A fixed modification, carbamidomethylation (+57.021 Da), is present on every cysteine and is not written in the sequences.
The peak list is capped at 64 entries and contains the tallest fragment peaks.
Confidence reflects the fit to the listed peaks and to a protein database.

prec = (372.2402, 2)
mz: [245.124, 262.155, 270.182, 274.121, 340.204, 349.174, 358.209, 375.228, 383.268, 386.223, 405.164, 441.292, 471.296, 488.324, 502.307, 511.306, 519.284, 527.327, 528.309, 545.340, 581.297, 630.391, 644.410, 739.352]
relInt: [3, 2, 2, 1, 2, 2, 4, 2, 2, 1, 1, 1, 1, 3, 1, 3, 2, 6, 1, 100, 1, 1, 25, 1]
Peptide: VVGIISR [near certain, 99%]
Theoretical neutral mass: 742.4701 Da | Matched intensity: 89% | Source protein: CBS domain-containing protein (SAMN05444388_101878, A0A1M5HIM7) | Precursor neutral mass: 742.466 Da | Residues whose order the peaks leave open: S6-R7
Peak annotations:
* 545.340 = y5+
* 644.410 = y6+
* 527.327 = y5-H2O+
* 358.209 = y3-NH3+
* 488.324 = y4+
* 245.124 = y2-NH3+
* 383.268 = int(VGII)
* 262.155 = y2+
* 375.228 = y3+
* 270.182 = int(VGI)
* 528.309 = y5-NH3+
* 471.296 = y4-NH3+

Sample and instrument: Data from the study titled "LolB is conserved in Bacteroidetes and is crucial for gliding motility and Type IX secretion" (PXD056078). Species of origin: Flavobacterium johnsoniae. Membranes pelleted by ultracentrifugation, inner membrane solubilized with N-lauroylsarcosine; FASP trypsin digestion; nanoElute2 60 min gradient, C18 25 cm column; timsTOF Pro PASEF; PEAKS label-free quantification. The protease used was trypsin. The data come from timsTOF Pro.